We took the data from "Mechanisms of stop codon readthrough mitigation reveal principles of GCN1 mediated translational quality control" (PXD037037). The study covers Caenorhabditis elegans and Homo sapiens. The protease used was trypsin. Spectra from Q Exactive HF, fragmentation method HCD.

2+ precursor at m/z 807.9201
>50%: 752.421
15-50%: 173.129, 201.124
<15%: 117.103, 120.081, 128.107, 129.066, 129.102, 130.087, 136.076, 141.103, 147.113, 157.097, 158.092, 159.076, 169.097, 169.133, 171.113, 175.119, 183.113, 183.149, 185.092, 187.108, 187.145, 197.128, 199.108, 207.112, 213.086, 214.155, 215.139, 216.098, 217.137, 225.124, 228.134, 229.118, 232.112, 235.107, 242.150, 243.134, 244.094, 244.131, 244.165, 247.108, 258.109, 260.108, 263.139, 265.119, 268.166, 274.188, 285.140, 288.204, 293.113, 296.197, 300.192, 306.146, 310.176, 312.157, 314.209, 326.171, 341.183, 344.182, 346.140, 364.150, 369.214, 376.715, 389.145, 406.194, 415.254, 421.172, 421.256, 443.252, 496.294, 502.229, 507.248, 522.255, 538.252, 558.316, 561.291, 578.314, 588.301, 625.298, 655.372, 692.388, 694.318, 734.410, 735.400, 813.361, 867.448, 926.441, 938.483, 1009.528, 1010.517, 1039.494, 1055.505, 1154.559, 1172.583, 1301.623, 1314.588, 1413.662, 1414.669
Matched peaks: 175.12: y1, 274.19: y2, 421.26: y3, 558.32: y4, 655.37: y5, 752.42: y6, 867.45: y7, 938.48: y8, 1009.53: y9, 1172.58: y10, 1301.62: y11, 201.12: b2, 314.21: b3, 443.25: b4, 158.09: y1-NH3, 735.40: y6-NH3, 183.11: b2-H2O, 296.20: b3-H2O, 588.30: b5-H2O, 173.13: a2, 415.25: a4, 185.09: internal DP-CO, 187.15: internal TL-CO, 197.13: internal TL-H2O, 207.11: internal YA-CO, 213.09: internal DP, 215.14: internal TL, 225.12: internal LE-H2O, 235.11: internal YA, 243.13: internal LE, 258.11: internal AAD, 265.12: internal EY-CO, 293.11: internal EY, 306.15: internal YAA, 326.17: internal TLE-H2O, 344.18: internal TLE, 346.14: internal EYA-H2O, 364.15: internal EYA, 421.17: internal YAAD, 507.25: internal TLEY, 120.08: immonium F, 136.08: immonium Y
Best hit: VTLEYAADPPHFVR
Confidence: 0.99
Lower-ranked matches: n/a
Share of listed intensity explained: 71%; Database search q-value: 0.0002; Source protein: RNA polymerase-associated protein LEO1 (leo-1, Q17431); Location: 157-170